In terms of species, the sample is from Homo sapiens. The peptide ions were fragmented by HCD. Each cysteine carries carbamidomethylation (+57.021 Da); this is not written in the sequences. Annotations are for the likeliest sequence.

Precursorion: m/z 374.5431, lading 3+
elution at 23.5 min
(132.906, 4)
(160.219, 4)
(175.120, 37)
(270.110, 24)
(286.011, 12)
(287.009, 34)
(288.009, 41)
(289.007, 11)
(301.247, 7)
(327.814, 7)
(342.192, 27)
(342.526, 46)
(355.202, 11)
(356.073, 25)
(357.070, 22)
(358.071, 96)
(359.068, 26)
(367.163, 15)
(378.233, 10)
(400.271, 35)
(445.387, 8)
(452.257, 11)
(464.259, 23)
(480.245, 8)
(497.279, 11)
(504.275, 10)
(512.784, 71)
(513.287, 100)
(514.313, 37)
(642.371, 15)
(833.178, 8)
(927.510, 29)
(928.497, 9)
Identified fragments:
ion	m/z
y1	175.120
y3	400.271
y4	514.313
y5	642.371
y6 2+	378.233
y8	927.510
y8 2+	464.259
y9 2+	512.784
y9 3+	342.192
b4	367.163
b5	480.245
y9-NH3 2+	504.275
a5	452.257
PGD internal	270.110
Proposed peptides:
  PPGDLQNPKR - 0.99
Chemical formula: C48H80N16O15 | Monoisotopic mass: 1120.5989 Da | Intensity explained: 42% | Bonds covered: 7 of 9 | Organism: Homo sapiens